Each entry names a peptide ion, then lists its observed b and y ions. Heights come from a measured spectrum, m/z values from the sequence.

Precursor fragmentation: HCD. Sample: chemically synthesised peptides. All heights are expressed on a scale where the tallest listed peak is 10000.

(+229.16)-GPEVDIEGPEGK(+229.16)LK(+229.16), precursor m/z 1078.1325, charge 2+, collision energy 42
(287.1917 : 3601) (b1)
(376.2757 : 3999) (y1)
(384.2444 : 500) (b2)
(489.3598 : 1500) (y2)
(513.2870 : 6001) (b3)
(593.8817 : 700) (y7 2+)
(612.3555 : 1600) (b4)
(727.3824 : 10000) (b5)
(840.4664 : 800) (b6)
(846.6177 : 400) (y3)
(903.6392 : 1600) (y4)
(969.5090 : 1400) (b7)
(1026.5305 : 600) (b8)
(1129.7345 : 800) (y6)
(1186.7560 : 1400) (y7)
(1315.7986 : 400) (y8)
(1428.8827 : 300) (y9)

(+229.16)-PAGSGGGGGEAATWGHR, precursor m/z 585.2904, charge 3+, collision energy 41
(175.1190 : 7202) (y1)
(312.1779 : 1500) (y2)
(369.1993 : 7402) (y3)
(398.2601 : 3601) (b2)
(455.2816 : 2700) (b3)
(542.3136 : 3201) (b4)
(555.2786 : 5898) (y4)
(599.3350 : 3000) (b5)
(656.3263 : 8701) (y5)
(713.3780 : 4500) (b7)
(727.3634 : 7700) (y6)
(770.3994 : 5498) (b8)
(798.4006 : 6499) (y7)
(827.4209 : 10000) (b9)
(927.4431 : 1600) (y8)
(956.4635 : 4099) (b10)
(1027.5006 : 1500) (b11)

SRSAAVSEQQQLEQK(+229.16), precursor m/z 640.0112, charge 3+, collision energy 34
(244.1404 : 200) (b2)
(252.6708 : 200) (y2 2+)
(286.6612 : 100) (b6 2+)
(317.1921 : 200) (y3 2+)
(330.1772 : 300) (b7 2+)
(331.1725 : 100) (b3)
(373.7341 : 100) (y4 2+)
(376.2757 : 6802) (y1)
(394.6985 : 400) (b8 2+)
(402.2096 : 500) (b4)
(437.7634 : 200) (y5 2+)
(458.7278 : 600) (b9 2+)
(504.3343 : 8398) (y2)
(522.7571 : 1300) (b10 2+)
(572.3151 : 6499) (b6)
(586.7864 : 1100) (b11 2+)
(633.3769 : 10000) (y3)
(643.3284 : 700) (b12 2+)
(659.3471 : 2300) (b7)
(746.4610 : 5298) (y4)
(788.3897 : 3601) (b8)
(874.5195 : 1801) (y5)
(916.4483 : 2500) (b9)
(1002.5781 : 200) (y6)
(1044.5068 : 1400) (b10)
(1172.5654 : 700) (b11)

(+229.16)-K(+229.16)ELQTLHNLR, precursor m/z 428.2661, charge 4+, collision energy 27
(175.1190 : 1154) (y1)
(270.1561 : 5000) (y4 2+)
(288.2030 : 769) (y2)
(326.6981 : 769) (y5 2+)
(358.7390 : 1923) (b2 2+)
(402.2459 : 5386) (y3)
(415.2810 : 4614) (b3 2+)
(436.9395 : 1154) (b7 3+)
(474.9538 : 1154) (b8 3+)
(479.3103 : 6924) (b4 2+)
(512.6485 : 385) (b9 3+)
(529.8342 : 10000) (b5 2+)
(539.3049 : 8076) (y4)
(586.3762 : 3845) (b6 2+)
(652.3889 : 769) (y5)
(753.4366 : 769) (y6)